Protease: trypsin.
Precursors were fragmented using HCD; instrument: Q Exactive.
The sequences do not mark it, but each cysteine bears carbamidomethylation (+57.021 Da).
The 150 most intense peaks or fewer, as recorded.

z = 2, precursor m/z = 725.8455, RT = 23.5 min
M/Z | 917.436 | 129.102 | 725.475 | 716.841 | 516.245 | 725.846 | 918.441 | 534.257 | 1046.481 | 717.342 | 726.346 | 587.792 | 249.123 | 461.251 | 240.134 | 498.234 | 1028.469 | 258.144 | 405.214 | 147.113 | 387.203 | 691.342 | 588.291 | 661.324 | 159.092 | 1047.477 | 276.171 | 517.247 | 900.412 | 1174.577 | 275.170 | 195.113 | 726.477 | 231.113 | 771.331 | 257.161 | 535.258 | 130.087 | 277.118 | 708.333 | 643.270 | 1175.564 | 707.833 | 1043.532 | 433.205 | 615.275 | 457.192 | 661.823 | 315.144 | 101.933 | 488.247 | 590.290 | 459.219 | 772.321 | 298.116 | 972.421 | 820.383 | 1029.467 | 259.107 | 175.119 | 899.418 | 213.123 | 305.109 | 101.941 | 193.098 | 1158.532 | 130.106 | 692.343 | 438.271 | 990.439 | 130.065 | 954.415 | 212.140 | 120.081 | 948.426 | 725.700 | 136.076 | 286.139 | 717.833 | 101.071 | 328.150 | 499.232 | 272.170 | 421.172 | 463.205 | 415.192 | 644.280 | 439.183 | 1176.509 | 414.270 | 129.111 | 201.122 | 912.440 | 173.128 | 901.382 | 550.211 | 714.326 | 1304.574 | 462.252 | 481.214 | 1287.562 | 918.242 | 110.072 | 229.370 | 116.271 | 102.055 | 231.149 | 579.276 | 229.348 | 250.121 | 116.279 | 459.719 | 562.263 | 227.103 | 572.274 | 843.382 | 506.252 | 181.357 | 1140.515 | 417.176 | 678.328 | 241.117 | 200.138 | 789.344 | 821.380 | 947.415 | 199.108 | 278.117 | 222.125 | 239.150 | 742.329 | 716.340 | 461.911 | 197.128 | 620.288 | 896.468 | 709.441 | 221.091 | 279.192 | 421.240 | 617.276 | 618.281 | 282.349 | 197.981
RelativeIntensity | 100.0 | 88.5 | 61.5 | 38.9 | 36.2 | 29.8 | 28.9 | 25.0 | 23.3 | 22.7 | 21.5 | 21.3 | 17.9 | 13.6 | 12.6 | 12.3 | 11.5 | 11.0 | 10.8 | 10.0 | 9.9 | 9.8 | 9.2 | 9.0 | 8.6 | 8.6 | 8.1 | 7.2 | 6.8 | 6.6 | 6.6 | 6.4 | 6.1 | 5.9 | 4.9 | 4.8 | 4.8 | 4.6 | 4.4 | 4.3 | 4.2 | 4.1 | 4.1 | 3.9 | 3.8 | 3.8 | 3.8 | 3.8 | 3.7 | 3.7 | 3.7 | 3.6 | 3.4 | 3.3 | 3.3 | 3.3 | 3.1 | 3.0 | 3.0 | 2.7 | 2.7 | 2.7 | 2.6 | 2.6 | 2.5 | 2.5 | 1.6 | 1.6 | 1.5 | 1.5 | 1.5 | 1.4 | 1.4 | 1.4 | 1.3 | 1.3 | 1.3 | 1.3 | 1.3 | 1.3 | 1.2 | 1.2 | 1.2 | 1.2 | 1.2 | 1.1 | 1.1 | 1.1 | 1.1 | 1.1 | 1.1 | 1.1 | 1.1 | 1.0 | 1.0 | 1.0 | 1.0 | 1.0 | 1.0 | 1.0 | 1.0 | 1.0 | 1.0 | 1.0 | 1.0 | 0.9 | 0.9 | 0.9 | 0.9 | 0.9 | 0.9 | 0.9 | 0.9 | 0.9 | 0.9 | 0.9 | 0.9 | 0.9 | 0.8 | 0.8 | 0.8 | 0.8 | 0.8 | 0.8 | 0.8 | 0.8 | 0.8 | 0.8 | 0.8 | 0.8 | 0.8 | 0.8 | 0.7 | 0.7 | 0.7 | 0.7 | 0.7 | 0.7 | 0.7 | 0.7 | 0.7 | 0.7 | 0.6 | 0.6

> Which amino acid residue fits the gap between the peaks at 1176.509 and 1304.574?
The spacing of 128.065 matches glutamine (Q), whose residue mass is 128.059.

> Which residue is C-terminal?
Residue: lysine (K).

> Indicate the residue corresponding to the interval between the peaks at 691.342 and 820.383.
The separation is 129.041, consistent with glutamate (E) at residue mass 129.043.

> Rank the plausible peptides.
EFKEPETEWQK, probability 0.99

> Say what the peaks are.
[(101.071, "Imm-Q"), (102.055, "a1"), (120.081, "Imm-F"), (129.102, "y1-H2O"), (130.087, "y1-NH3"), (147.113, "y1"), (159.092, "Imm-W"), (199.108, "internal EP-CO"), (227.103, "internal EP"), (249.123, "a2"), (257.161, "y2-H2O"), (258.144, "y2-NH3"), (259.107, "b2-H2O"), (275.170, "y2"), (276.171, "internal FK"), (277.118, "b2"), (315.144, "internal WQ"), (328.150, "internal PET"), (387.203, "b3-H2O"), (405.214, "b3"), (417.176, "internal TEW"), (457.192, "internal EPET"), (459.219, "y7 2+"), (459.719, "y7 2+ M+1"), (461.251, "y3"), (462.252, "y3 M+1"), (516.245, "b4-H2O"), (517.247, "b4-H2O M+1"), (534.257, "b4"), (535.258, "b4 M+1"), (572.274, "y4-H2O"), (579.276, "y9-NH3 2+"), (587.792, "y9 2+"), (588.291, "y9 2+ M+1"), (590.290, "y4"), (643.270, "internal PETEW"), (661.324, "y10 2+"), (661.823, "y10 2+ M+1"), (691.342, "y5"), (692.343, "y5 M+1"), (716.841, "p-H2O 2+"), (717.342, "p-H2O 2+ M+1"), (725.846, "p 2+"), (726.346, "p 2+ M+1"), (742.329, "b6-H2O"), (771.331, "internal PETEWQ"), (820.383, "y6"), (821.380, "y6 M+1"), (843.382, "b7-H2O"), (899.418, "y7-H2O"), (900.412, "y7-NH3"), (917.436, "y7"), (918.441, "y7 M+1"), (972.421, "b8-H2O"), (990.439, "b8"), (1028.469, "y8-H2O"), (1029.467, "y8-H2O M+1"), (1046.481, "y8"), (1047.477, "y8 M+1"), (1174.577, "y9"), (1176.509, "b9"), (1287.562, "b10-NH3"), (1304.574, "b10")]

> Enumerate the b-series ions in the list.
b2, b3, b4, b8, b9 and b10.

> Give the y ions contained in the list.
y1, y2, y3, y4, y5, y6, y7, y8, y9 and y10.